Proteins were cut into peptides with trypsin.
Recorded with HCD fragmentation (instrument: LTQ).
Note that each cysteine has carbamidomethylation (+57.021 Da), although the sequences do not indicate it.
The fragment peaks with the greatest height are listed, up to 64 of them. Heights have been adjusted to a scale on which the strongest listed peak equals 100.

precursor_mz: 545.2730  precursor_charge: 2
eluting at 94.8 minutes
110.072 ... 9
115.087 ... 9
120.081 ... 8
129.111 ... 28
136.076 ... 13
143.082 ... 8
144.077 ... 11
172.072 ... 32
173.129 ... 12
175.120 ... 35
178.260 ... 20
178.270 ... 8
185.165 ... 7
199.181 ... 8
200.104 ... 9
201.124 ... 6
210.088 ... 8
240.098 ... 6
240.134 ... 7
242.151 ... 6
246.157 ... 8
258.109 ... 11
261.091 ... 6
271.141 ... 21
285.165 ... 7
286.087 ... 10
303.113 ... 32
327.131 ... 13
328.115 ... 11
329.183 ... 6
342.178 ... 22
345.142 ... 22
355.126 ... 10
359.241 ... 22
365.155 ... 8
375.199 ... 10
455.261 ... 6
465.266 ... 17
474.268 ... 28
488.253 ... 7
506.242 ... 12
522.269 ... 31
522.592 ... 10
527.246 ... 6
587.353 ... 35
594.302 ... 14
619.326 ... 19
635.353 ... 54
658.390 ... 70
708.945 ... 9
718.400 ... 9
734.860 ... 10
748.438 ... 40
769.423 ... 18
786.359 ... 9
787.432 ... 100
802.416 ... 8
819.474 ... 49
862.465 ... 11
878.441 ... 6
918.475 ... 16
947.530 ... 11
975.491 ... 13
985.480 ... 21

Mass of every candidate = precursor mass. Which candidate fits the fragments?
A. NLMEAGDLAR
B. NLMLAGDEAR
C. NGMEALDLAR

Option C. The counts of b and y ions that match are 6 for A, 5 for B and 12 for C.

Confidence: 99%
What each peak is: y1 (175.120) | y2 (246.157) | y3 (359.241) | y4 (474.268) | y5 (587.353) | y6 (658.390) | y7 (787.432) | y8 (918.475) | y9 (975.491) | y9^2 (488.253) | b2 (172.072) | b3 (303.113) | y7-H2O (769.423) | b3-NH3 (286.087) | a2 (144.077)
Looks chimeric with: AAQAILFAER/2 at m/z 545.31, with b2 (143.082) | b3 (271.141) | b4 (342.178) | y3 (375.199) | b5 (455.261) | y4 (522.269) | y5 (635.353) | y6 (748.438) | y7 (819.474) | y8 (947.530)